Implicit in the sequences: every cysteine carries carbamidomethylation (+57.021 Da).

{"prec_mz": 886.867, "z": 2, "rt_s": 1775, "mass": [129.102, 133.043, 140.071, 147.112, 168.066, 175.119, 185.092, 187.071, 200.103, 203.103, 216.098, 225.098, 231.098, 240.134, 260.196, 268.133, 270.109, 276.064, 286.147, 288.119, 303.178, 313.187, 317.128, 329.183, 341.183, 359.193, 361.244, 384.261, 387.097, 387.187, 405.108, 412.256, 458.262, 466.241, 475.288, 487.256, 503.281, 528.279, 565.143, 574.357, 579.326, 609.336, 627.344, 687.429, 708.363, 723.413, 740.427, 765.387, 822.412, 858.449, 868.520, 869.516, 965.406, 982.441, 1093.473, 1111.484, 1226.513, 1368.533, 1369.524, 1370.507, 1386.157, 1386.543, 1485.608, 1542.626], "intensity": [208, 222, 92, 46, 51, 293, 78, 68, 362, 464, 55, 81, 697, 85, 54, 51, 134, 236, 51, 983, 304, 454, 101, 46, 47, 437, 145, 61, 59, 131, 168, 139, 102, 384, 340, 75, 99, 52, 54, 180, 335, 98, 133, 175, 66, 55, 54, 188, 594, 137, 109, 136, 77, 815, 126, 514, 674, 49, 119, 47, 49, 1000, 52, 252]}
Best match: TEGVCDECGGELYQR (0.99)
PTMs: only the fixed ones | Intensity explained: 70% | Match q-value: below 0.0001 | Precursor neutral mass: 1771.719 Da | Order not fixed by the main ion series: T1-E2
Fragment ions:
133.043 imm. C(cam)
175.119 y1+
187.071 internal EG
203.103 a2+
231.098 b2+
270.109 b3-H2O+
276.064 internal CD
288.119 b3+
303.178 y2+
317.128 internal GVC
359.193 a4+
387.097 internal CDE-H2O
387.187 b4+
405.108 internal CDE
466.241 y3+
579.326 y4+
708.363 y5+
765.387 y6+
822.412 y7+
965.406 y8-NH3+
982.441 y8+
1093.473 y9-H2O+
1111.484 y9+
1226.513 y10+
1368.533 y11-H2O+
1369.524 y11-NH3+
1386.543 y11+
1485.608 y12+
1542.626 y13+

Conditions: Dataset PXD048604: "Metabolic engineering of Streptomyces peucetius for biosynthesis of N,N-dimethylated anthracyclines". The sample analysed here came from Streptomyces peucetius subsp. caesius. Digested with trypsin. Run on Q Exactive HF, fragmented with HCD.